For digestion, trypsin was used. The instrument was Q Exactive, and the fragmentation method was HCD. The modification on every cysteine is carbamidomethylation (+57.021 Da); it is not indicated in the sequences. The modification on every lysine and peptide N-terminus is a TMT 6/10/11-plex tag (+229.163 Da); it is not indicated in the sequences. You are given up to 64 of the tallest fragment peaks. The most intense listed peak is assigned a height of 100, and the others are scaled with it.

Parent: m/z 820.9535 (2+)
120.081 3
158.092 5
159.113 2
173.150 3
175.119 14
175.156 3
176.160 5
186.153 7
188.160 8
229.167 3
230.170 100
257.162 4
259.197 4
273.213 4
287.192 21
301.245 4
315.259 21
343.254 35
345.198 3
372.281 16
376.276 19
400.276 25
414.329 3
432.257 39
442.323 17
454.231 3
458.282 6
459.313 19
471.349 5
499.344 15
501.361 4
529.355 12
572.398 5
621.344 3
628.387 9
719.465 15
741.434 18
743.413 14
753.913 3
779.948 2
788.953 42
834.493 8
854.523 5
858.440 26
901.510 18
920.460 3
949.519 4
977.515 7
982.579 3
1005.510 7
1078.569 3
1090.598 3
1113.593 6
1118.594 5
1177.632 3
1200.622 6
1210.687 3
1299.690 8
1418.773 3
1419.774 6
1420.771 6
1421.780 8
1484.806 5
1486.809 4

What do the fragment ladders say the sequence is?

Precursor (2+) at m/z 820.9535: neutral mass 1639.892 Da.

b ions, from the N-terminus, starting at a proton (1.007):
b1 287.192: +286.185 = G with the terminal +229.16
b2 400.276: +113.084 = L/I
b3 499.344: +99.068 = V
b4 628.387: +129.043 = E
b5 743.413: +115.026 = D
b6 858.440: +115.027 = D
b7 1005.510: +147.070 = F
b8 1118.594: +113.084 = L/I
MH+ minus water minus the last b ion: 504.30 = a gap consistent with K(+229.16) + M(+15.99)

Sequence with mass gaps: GLVEDDFL<504.30>. Mass does not tell L from I, so L stands for either.

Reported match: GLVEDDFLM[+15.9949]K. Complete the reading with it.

M[+15.9949]K[+229.1629] accounts for the 504.30 gap (calc. 504.293).
Calculated mass 1639.890 Da; observed 1639.892 Da.

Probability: 0.99
Peak assignments:
120.081  imm. F
230.170  tag ion
259.197  a1+
287.192  b1+
372.281  a2+
376.276  y1+
400.276  b2+
459.313  y2-CH4SO+
471.349  a3+
499.344  b3+
572.398  y3-CH4SO+
628.387  b4+
719.465  y4-CH4SO+
743.413  b5+
788.953  precursor-CH4SO++
834.493  y5-CH4SO+
858.440  b6+
949.519  y6-CH4SO+
977.515  a7+
1005.510  b7+
1078.569  y7-CH4SO+
1090.598  a8+
1118.594  b8+
1177.632  y8-CH4SO+